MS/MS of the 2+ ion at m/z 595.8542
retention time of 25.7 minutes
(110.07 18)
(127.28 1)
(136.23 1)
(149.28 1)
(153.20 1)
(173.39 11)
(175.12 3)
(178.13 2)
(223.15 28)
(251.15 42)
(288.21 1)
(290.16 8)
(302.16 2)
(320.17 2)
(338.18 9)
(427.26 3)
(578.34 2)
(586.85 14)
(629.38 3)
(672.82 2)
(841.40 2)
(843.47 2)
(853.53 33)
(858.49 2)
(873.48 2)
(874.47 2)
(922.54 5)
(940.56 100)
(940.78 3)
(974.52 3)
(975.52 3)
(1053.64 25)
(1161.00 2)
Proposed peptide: HLSPNQIILR
Probability correct: 99%
PTMs: none
Chemical formula: C53H91N17O14
Theoretical neutral mass: 1189.6931 Da
Mass error: +0.6 ppm
Share of listed intensity explained: 83%
From protein: Glucose-6-phosphate 1-dehydrogenase (zwf2, A0A0D8FTF9)
Location: 354-363
Neutral mass: 1189.694 Da
Order not fixed by the main ion series: P4-I8
Annotated peaks: imm H (110.07) | y1 (175.12) | a2 (223.15) | b2 (251.15) | y2 (288.21) | b3-H2O (320.17) | b3 (338.18) | y7²⁺ (427.26) | precursor-H2O²⁺ (586.85) | y7 (853.53) | y8-H2O (922.54) | y8 (940.56) | y9 (1053.64)

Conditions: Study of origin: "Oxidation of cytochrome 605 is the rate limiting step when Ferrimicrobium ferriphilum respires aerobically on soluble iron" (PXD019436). Organism(s): Ferrimicrobium acidiphilum DSM 19497. Sample details: run type: fraction series; strain: DSM 19497; material: cells; fraction: basic reverse phase fraction 10. The sample was digested using trypsin. Fragmentation by HCD; spectra measured on Orbitrap Fusion.